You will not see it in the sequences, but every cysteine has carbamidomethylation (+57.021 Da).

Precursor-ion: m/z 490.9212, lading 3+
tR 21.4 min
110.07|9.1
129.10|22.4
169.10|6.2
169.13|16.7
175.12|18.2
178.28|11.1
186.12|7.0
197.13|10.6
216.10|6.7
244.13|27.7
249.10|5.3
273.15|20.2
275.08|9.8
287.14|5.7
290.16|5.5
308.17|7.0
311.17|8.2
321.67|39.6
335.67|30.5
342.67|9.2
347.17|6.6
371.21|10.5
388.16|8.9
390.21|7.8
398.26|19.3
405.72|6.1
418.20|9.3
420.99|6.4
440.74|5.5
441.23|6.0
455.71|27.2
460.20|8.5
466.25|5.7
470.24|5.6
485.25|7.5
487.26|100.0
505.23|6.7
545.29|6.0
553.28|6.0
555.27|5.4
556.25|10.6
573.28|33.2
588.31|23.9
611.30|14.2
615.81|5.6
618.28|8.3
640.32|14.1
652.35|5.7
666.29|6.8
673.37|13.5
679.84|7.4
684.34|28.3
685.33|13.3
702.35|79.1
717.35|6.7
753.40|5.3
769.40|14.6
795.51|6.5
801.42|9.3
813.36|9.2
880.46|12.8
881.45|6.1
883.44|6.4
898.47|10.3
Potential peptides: {"GKNCLPVNTPQSR": 0.99}
Molecular formula: C60H103N21O20S; Mass error: +0.6 ppm; Source protein: Transmembrane protein 131-like (TMEM131L, A2VDJ0); Species: Homo sapiens; Stretches of unproven order: G1-K2, N3-C4, Q11-S12
Interpreted peaks:
ion	m/z
y1+	175.12
y3+	390.21
y4+	487.26
y4++	244.13
y5+	588.31
y6+	702.35
y7+	801.42
y8+	898.47
b2+	186.12
b4+	460.20
b5+	573.28
b5++	287.14
b6++	335.67
b7+	769.40
b8+	883.44
y4-NH3+	470.24
y6-H2O+	684.34
y6-NH3+	685.33
y6-H2O++	342.67
y8-H2O+	880.46
y8-NH3+	881.45
y8-H2O++	440.74
y8-NH3++	441.23
b2-NH3+	169.10
b5-H2O+	555.27
b5-NH3+	556.25
a5+	545.29
internal-PV-CO	169.13
internal-PV	197.13
internal-NT	216.10
internal-NC	275.08
internal-PVN	311.17
internal-NCL	388.16

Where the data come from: Sample origin: Homo sapiens. Experimental condition: strain: U2OS; material: cells; genotype: overexpression of TMEM55B-GFP; extract: GFP immunoprecipitation, gel bands. Digested with trypsin. These are HCD spectra acquired on Orbitrap Fusion Lumos.